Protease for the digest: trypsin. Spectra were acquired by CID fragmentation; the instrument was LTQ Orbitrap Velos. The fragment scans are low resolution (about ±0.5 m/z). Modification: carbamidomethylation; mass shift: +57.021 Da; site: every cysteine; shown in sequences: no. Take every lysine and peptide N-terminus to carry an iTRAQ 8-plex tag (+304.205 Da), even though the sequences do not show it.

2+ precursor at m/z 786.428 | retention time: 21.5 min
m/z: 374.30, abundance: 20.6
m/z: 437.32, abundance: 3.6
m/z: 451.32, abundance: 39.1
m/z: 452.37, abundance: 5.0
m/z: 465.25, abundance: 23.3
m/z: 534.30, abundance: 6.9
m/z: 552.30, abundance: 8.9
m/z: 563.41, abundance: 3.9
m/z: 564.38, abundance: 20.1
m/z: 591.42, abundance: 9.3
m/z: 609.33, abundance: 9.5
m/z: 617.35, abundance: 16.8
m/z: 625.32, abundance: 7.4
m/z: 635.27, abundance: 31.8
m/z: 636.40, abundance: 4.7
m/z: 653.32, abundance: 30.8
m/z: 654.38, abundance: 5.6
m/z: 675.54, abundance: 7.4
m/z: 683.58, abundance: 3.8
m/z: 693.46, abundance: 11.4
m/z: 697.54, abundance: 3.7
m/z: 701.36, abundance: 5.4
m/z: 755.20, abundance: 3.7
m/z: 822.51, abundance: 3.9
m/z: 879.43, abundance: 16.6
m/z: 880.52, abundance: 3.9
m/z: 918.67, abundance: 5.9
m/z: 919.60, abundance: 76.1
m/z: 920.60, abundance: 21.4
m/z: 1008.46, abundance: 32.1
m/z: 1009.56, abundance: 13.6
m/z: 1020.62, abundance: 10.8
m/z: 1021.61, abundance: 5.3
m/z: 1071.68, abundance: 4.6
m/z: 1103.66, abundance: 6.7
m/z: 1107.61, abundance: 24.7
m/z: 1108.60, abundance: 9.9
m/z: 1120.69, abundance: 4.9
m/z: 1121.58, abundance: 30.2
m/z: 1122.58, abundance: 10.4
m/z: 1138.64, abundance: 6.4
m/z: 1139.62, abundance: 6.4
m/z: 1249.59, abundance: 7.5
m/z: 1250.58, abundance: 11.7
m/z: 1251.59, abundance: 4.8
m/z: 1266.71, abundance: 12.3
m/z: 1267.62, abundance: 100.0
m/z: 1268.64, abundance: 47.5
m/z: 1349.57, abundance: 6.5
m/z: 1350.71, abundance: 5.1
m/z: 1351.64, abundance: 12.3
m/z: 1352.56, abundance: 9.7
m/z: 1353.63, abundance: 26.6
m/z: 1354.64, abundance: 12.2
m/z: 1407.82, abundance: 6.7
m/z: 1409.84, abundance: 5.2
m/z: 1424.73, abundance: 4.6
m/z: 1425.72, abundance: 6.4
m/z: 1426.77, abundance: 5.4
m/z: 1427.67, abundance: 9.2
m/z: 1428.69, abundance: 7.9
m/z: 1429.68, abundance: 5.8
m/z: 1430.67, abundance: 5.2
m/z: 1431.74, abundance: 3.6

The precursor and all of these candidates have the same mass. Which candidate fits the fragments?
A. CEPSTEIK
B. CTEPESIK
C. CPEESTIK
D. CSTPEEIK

CSTPEEIK, option D.

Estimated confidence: almost certain
Matched peaks: 437.32 = a1, 451.32 = y1, 452.37 = y1 13C, 465.25 = b1, 534.30 = b2-H2O, 552.30 = b2, 564.38 = y2, 625.32 = a3, 635.27 = b3-H2O, 636.40 = b3-H2O 13C, 653.32 = b3, 654.38 = b3 13C, 693.46 = y3, 822.51 = y4, 879.43 = b5, 880.52 = b5 13C, 919.60 = y5, 920.60 = y5 13C, 1008.46 = b6, 1009.56 = b6 13C, 1020.62 = y6, 1021.61 = y6 13C, 1103.66 = b7-H2O, 1107.61 = y7, 1108.60 = y7 13C, 1121.58 = b7, 1122.58 = b7 13C